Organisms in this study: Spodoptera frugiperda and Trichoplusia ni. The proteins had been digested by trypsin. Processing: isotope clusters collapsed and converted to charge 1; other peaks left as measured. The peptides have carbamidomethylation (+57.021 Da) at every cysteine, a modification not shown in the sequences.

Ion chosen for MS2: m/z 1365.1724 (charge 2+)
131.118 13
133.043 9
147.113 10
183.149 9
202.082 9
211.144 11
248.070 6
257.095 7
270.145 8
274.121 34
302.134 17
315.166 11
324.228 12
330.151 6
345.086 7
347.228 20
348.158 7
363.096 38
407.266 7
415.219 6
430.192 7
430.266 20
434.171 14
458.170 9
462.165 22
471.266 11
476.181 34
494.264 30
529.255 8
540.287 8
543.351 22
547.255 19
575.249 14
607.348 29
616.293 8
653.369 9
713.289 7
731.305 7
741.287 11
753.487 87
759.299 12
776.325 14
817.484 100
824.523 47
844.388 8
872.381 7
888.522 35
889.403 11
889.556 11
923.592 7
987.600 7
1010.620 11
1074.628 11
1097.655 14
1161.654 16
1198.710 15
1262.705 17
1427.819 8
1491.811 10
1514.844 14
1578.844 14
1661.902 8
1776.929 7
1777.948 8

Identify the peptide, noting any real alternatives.
LCSDVSNIDFSTQTSSVAPIIM(+15.99)SIK (high, 99%)

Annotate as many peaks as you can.
133.04: immonium C(cam) | 147.11: y1 | 183.15: internal-PI-CO | 202.08: internal-SN | 211.14: internal-PI | 248.07: internal-CS | 274.12: b2 | 302.13: internal-SDV | 315.17: internal-SNI | 324.23: internal-PII | 330.15: internal-IM(+15.99)S-H2O | 345.09: internal-CSD-H2O | 347.23: y3 | 348.16: internal-IM(+15.99)S | 363.10: internal-CSD | 430.19: internal-SNID | 430.27: y4-CH4SO | 458.17: b4-H2O | 462.17: internal-CSDV | 471.27: internal-PIIM(+15.99) | 476.18: b4 | 494.26: y4 | 543.35: y5-CH4SO | 547.26: a5 | 575.25: b5 | 607.35: y5 | 753.49: y7-CH4SO | 759.30: b7-NH3 | 776.33: b7 | 817.48: y7 | 824.52: y8-CH4SO | 872.38: b8-NH3 | 888.52: y8 | 889.40: b8 | 923.59: y9-CH4SO | 1010.62: y10-CH4SO | 1074.63: y10 | 1097.66: y11-CH4SO | 1161.65: y11 | 1198.71: y12-CH4SO | 1262.71: y12 | 1427.82: y14-CH4SO | 1491.81: y14 | 1514.84: y15-CH4SO | 1578.84: y15 | 1661.90: y16-CH4SO | 1776.93: y17-CH4SO

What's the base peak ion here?
The signal at m/z 817.484 corresponds to y7, namely the last 7 residues (PIIMSIK), charge 1+.

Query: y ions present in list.
y1, y3, y4, y5, y7, y8, y10, y11, y12, y14 and y15.

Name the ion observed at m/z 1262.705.
m/z 1262.705 corresponds to y12, i.e. the last 12 residues (TSSVAPIIMSIK), charge 1+.